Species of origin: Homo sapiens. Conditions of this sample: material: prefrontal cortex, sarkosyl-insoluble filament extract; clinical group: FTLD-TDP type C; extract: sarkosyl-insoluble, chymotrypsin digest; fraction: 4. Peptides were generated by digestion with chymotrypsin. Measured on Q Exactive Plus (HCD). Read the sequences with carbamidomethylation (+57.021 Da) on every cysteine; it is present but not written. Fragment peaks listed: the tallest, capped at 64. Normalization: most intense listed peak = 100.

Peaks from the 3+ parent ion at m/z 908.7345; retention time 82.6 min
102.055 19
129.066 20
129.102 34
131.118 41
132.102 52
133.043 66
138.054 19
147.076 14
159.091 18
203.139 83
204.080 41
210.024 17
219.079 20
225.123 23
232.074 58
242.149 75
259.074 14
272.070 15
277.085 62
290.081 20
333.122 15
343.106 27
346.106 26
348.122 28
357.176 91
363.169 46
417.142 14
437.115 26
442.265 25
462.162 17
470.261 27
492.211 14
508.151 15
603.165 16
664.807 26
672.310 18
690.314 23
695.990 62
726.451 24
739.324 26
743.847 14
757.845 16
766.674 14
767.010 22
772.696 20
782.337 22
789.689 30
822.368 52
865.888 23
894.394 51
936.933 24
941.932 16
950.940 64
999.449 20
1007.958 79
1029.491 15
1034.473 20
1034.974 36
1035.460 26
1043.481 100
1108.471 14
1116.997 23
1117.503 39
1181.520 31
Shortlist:
#1 LQDIKKPDCDDWESGLNAM(+15.99)ECAL, probability 0.99
Modified residues: oxidation on M19
Elemental formula: C113H178N30O42S3
Mass error: -2.2 ppm
Intensity explained: 74%
Backbone bonds with an ion: 16 of 22
Residues the ladder does not order: L1-Q2, P7-D11
Explained peaks:
102.055: imm E
132.102: y(1)
133.043: imm C(cam)
159.091: imm W
203.139: y(2)
204.080: CA-CO internal
219.079: AM(+15.99) internal
225.123: b(2)-NH3
232.074: CA internal
242.149: b(2)
259.074: M(+15.99)E-H2O internal
272.070: EC-H2O internal
277.085: M(+15.99)E internal
290.081: EC internal
333.122: NAM(+15.99) internal
348.122: AM(+15.99)E internal
357.176: b(3)
363.169: y(3)
417.142: DDW internal
437.115: M(+15.99)EC internal
442.265: a(4)
462.162: NAM(+15.99)E internal
470.261: b(4)
492.211: y(4)
508.151: AM(+15.99)EC internal
664.807: b(11)++
726.451: b(6)
757.845: b(12)++
822.368: b(13)++
865.888: b(14)++
894.394: b(15)++
941.932: b(16)-H2O++
950.940: b(16)++
999.449: b(17)-NH3++
1007.958: b(17)++
1034.473: b(18)-H2O++
1034.974: b(18)-NH3++
1043.481: b(18)++
1108.471: b(19)-NH3++
1116.997: b(19)++
1117.503: b(19)++ isotope
1181.520: b(20)++